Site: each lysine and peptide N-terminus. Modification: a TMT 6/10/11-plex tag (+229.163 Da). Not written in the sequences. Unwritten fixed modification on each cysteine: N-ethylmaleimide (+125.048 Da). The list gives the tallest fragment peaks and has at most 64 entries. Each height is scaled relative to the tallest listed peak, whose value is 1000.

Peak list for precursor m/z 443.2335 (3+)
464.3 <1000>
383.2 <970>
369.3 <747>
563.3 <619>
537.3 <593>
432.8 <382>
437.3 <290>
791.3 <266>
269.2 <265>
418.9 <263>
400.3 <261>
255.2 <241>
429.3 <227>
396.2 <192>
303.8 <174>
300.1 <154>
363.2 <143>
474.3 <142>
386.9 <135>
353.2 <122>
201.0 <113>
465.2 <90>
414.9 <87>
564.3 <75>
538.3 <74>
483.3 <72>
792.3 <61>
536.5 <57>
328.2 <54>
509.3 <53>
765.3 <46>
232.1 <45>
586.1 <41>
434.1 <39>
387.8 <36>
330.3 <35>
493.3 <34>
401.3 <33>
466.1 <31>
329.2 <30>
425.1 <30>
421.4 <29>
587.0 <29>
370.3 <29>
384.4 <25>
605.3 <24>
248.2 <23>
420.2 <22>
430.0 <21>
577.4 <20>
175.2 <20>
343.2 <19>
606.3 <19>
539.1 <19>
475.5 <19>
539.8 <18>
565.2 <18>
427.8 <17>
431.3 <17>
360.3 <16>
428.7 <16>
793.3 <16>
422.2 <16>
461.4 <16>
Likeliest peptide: LGHCVTMGR
Chance of being right: 0.99
Mods: only the fixed ones
Calculated mass: 1326.6740 Da
Precursor error: +3.5 ppm
Bonds covered: 8 of 8
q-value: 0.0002
Protein: Cytosolic acyl coenzyme A thioester hydrolase (Acot7, Q91V12)
Protein positions: 51-59
Organism: Mus musculus
Neutral mass: 1326.679 Da
Residues the ladder does not order: none
Assignments:
464.3,y4
383.2,b4^2
563.3,y5
537.3,b3
432.8,b5^2
437.3,precursor-18^3
791.3,y6
269.2,b3^2
400.3,b2
396.2,y6^2
363.2,y3
474.3,b6-18^2
465.2,y4 M+1
564.3,y5 M+1
538.3,b3 M+1
483.3,b6^2
792.3,y6 M+1
509.3,a3
765.3,b4
232.1,y2
493.3,y8^2
401.3,b2 M+1
577.4,b8^2

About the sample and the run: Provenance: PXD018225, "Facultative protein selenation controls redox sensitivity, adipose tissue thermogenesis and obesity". Sample organism: Mus musculus. Protease: trypsin. Instrument and fragmentation method: LTQ Orbitrap Velos, CID. Fragment masses are of low resolution, good to about 0.5 m/z.